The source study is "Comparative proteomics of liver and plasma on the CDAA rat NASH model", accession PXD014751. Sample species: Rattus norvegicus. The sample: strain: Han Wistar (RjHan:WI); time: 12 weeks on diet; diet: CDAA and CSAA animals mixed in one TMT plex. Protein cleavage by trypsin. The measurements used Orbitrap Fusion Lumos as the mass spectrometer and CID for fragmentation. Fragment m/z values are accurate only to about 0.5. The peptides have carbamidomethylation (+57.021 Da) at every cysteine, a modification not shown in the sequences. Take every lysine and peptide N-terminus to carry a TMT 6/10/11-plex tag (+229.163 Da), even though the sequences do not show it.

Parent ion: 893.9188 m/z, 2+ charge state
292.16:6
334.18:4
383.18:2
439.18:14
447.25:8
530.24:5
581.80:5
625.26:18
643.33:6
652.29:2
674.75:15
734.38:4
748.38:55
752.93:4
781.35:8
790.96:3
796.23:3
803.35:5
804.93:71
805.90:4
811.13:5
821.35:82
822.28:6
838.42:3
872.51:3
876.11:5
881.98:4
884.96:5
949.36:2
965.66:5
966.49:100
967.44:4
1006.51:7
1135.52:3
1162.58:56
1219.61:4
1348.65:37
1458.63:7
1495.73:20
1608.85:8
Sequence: VCYEGQPVGEFIC (confidence 0.99)
Molecular formula: C76[13C]4H120N17[15N]O24S2; Monoisotopic mass: 1785.8269 Da; Precursor error: -2.1 ppm; Protein: Glycerol-3-phosphate dehydrogenase [NAD(+)], cytoplasmic (Gpd1, O35077); Protein positions: 328-340; Precursor neutral mass: 1785.823 Da; Termini: one end was not made by the enzyme
Labelled peaks: 292.16 -> y2 | 439.18 -> y3 | 625.26 -> y5 | 821.35 -> y7 | 1006.51 -> y9 | 1135.52 -> y10 | 1458.63 -> y12 | 652.29 -> b3 | 781.35 -> b4 | 838.42 -> b5 | 966.49 -> b6 | 1162.58 -> b8 | 1219.61 -> b9 | 1348.65 -> b10 | 1495.73 -> b11 | 1608.85 -> b12 | 803.35 -> y7-H2O | 884.96 -> precursor-H2O^2 | 822.28 -> y7+i | 967.44 -> b6+i